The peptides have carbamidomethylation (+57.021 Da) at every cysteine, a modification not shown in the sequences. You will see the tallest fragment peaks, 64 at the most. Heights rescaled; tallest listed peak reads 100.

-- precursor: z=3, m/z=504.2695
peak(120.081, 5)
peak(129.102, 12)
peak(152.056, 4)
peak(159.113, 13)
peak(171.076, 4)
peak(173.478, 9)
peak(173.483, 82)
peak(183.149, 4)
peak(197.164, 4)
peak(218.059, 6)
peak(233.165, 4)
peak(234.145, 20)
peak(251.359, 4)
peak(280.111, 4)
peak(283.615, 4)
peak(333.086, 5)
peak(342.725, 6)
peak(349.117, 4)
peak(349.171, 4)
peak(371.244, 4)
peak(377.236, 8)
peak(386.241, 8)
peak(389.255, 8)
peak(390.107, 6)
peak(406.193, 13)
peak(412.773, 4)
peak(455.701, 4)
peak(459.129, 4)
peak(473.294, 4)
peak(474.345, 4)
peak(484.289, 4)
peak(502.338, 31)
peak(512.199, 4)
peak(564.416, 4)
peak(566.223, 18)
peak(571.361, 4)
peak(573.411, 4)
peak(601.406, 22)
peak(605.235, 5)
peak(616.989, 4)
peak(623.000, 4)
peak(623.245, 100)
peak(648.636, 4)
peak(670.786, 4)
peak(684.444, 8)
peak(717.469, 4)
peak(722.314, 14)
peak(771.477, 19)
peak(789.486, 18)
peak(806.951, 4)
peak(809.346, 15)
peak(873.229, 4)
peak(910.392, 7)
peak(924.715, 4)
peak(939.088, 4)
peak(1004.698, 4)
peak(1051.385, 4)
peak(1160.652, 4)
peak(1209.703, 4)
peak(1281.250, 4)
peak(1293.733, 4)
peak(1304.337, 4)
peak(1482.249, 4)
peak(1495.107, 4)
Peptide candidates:
- KFILVTSVGCGDSK (confidence 0.99)
Modified residues: only the fixed ones; Molecular formula: C66H111N17O21S; Calculated monoisotopic mass: 1509.7861 Da; Share of listed intensity explained: 62%; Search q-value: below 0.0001; From protein: NAD(P)-binding domain-containing protein (CHLRE_06g300700v5, A0A2K3DR14); Position in protein: 151-164; Protein's organism: Chlamydomonas reinhardtii
Fragment matches: y(2) = 234.145, y(3) = 349.171, y(4) = 406.193, y(5) = 566.223, y(5)++ = 283.615, y(6) = 623.245, y(7) = 722.314, y(8) = 809.346, y(9) = 910.392, y(9)++ = 455.701, b(3) = 389.255, b(4) = 502.338, b(5) = 601.406, b(7) = 789.486, b(9)++ = 473.294, y(1)-H2O = 129.102, y(6)-H2O = 605.235, b(3)-H2O = 371.244, b(6)-H2O = 684.444, b(6)-H2O++ = 342.725, b(7)-H2O = 771.477, b(7)-H2O++ = 386.241, a(4) = 474.345, a(5) = 573.411, internal GC = 218.059, internal CGD = 333.086, internal GCGD = 390.107, imm(F) = 120.081

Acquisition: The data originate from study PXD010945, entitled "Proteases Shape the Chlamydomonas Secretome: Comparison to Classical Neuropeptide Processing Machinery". The sample originates from Chlamydomonas reinhardtii. The sample was digested using trypsin. For these measurements the instrument was Orbitrap Fusion and fragmentation was done by HCD.